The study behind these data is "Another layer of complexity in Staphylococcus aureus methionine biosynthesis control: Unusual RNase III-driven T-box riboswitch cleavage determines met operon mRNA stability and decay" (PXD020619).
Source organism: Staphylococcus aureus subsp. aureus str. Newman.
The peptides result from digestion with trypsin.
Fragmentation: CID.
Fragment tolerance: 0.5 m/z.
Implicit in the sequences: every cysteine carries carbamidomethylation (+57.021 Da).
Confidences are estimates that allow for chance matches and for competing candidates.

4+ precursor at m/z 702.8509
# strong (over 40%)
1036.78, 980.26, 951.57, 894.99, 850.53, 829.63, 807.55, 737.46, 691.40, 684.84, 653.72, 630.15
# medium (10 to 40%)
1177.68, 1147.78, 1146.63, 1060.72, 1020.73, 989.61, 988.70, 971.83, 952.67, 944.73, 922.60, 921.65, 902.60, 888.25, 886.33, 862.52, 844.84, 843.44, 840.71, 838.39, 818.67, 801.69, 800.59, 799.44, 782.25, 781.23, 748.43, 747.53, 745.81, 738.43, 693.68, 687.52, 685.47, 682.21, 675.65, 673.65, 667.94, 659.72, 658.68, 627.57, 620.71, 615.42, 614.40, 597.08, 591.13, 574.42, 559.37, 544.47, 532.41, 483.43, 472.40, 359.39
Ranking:
1) DKEGHIYQDSSIGTGSIVAIYNAVDR, probability 90%
PTMs: none | Elemental formula: C121H190N34O43 | Monoisotopic mass: 2807.3726 Da | Precursor mass error: +0.7 ppm | Backbone bonds with an ion: 11 of 25 | Protein's organism: Staphylococcus aureus | Residues whose order the peaks leave open: D1-Y7, Q8-S10, S11-I12, G13-S16, N22-A23, D25-R26
Matched peaks: 574.42 is y5+; 630.15 is b18+++; 687.52 is b12++; 737.46 is y6+; 738.43 is y6+ M+1; 807.55 is b23+++; 818.67 is y16++; 829.63 is b16-H2O++; 838.39 is b16++; 840.71 is b24+++; 843.44 is b7+; 850.53 is y7+; 894.99 is b17++; 921.65 is y8+; 922.60 is y8+ M+1; 944.73 is b18++; 980.26 is b19++; 1020.73 is y9+; 1036.78 is b20++